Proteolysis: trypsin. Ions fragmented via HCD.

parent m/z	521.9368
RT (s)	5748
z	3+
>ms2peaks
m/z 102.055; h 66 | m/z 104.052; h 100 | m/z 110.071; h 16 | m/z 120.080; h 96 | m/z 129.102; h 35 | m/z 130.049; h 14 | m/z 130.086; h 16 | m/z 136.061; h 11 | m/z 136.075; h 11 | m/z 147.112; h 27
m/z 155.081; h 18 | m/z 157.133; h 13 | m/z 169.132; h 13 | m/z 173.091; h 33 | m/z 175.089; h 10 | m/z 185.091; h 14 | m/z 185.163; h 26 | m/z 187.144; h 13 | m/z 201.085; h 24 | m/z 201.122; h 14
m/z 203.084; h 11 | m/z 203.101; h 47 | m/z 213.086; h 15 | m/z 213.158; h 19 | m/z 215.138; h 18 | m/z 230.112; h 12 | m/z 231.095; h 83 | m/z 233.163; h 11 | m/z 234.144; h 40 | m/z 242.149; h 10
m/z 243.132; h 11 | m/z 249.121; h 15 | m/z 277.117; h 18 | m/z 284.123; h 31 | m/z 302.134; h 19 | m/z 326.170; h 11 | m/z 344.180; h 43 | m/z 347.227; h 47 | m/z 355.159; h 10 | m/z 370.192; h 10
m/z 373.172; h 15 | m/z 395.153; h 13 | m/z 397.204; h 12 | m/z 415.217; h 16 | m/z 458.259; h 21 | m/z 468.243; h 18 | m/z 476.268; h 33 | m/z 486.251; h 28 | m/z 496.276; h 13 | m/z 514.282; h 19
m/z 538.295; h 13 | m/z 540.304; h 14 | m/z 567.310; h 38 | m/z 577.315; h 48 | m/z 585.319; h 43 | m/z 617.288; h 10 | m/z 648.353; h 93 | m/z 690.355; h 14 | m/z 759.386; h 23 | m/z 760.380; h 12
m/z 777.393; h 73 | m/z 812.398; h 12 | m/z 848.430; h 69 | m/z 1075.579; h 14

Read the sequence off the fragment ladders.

For precursor m/z 521.9368 and charge 3+: neutral mass 1562.789 Da.

The y series is read from the C-terminus and starts from water plus a proton (19.018):
y1 147.112: +128.094 = K
y2 234.144: +87.032 = S
y3 347.227: +113.083 = L/I
y4 476.268: +129.041 = E
y5 577.315: +101.047 = T
y6 648.353: +71.038 = A
y7 777.393: +129.040 = E
y8 848.430: +71.037 = A
Taking the last y ion from MH+ leaves 715.37 = an unread stretch

The b series goes from the N-terminus, and its starting value is a proton (1.007):
b2 231.095: +230.088 = a gap that may be E + T (this step gives no order)
b3 344.180: +113.085 = L/I
b5 514.282: +170.102 = a gap that may be A + V, or G + L/I (this step gives no order)
b6 585.319: +71.037 = A

Between the cleavages of b 585.319 and y 848.430, by the precursor mass: 131.05 = M

Reading, N- to C-terminus: <230.088>L<170.102>AMAEATELSK (unresolved stretches are given as masses). L stands for leucine or isoleucine, which have the same mass.

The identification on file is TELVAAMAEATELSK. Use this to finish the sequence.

230.088 = TE (calculated 230.090)
170.102 = VA (calculated 170.106)
The whole peptide comes to 1562.786 Da, against 1562.789 measured.

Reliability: near certain
Peak labels: 104.052 immonium M; 648.353 y6; 231.095 b2; 777.393 y7; 848.430 y8; 102.055 immonium E; 577.315 y5; 347.227 y3; 203.101 a2; 344.180 b3; 585.319 b6; 234.144 y2; 567.310 b6-H2O; 129.102 y1-H2O; 173.091 AT internal; 476.268 y4; 284.123 EAT-H2O internal; 147.112 y1; 185.163 LV-CO internal; 201.085 AE internal; 759.386 y7-H2O; 458.259 y4-H2O; 213.158 LV internal; 302.134 EAT internal; 514.282 b5; 215.138 EL-CO internal; 155.081 AT-H2O internal; 130.086 y1-NH3; 415.217 ATEL internal; 373.172 AEAT internal; 213.086 b2-H2O; 201.122 LS internal; 496.276 b5-H2O; 203.084 AM internal; 326.170 b3-H2O; 243.132 EL internal; 175.089 AM-CO internal; 242.149 VAA internal